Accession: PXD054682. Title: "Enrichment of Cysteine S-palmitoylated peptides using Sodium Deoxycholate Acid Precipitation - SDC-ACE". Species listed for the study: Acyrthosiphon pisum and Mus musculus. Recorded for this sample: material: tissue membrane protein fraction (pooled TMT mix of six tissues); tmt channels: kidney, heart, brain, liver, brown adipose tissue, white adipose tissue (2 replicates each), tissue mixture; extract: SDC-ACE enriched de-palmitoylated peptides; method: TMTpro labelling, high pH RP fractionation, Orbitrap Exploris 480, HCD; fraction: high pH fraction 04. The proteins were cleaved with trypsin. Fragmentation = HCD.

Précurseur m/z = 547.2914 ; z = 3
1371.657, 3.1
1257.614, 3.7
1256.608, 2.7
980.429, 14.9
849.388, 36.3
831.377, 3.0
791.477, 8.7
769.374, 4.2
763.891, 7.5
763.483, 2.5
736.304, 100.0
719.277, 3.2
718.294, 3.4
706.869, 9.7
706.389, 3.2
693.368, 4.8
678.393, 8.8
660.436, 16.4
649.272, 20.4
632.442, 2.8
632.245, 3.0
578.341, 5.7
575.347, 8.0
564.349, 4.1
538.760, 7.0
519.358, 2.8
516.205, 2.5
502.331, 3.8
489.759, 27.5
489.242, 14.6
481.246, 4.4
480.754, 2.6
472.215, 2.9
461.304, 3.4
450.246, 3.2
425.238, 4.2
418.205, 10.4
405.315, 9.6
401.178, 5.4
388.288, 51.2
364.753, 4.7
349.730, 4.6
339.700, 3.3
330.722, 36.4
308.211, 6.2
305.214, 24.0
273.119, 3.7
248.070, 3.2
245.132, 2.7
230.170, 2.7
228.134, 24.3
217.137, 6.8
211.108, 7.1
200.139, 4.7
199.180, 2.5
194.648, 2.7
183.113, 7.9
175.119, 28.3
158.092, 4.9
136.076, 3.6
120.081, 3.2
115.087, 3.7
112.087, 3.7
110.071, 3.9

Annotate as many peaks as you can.
112.087 imm R-17, 158.092 y(1)-17, 175.119 y(1), 200.139 a(2), 211.108 b(2)-17, 217.137 internal ML-28, 228.134 b(2), 245.132 internal ML, 248.070 internal SC(+57.02), 273.119 y(2)-17, 305.214 whole tag, 330.722 b(3)(2+), 401.178 y(4)-17, 418.205 y(4), 472.215 y(5)-17, 489.242 y(5), 564.349 internal K(+304.21)M, 632.245 y(6)-17, 632.442 a(3), 649.272 y(6), 660.436 b(3), 678.393 internal NK(+304.21)M, 706.869 y(10)(2+), 718.294 y(7)-18, 719.277 y(7)-17, 736.304 y(7), 763.483 a(4), 763.891 y(11)(2+), 791.477 b(4), 831.377 y(8)-18, 849.388 y(8), 980.429 y(9)

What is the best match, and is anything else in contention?
INK(+304.21)MLSC(+57.02)AGADR
Match confidence: 99%
Lower-ranked matches: none

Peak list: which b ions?
b2, b3 and b4.

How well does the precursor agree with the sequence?
+1.1 ppm, based on a calculated m/z of 547.2908.

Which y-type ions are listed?
y1, y4, y5, y6, y7, y8, y9, y10 and y11.

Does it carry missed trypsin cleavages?
n = 1; after K3.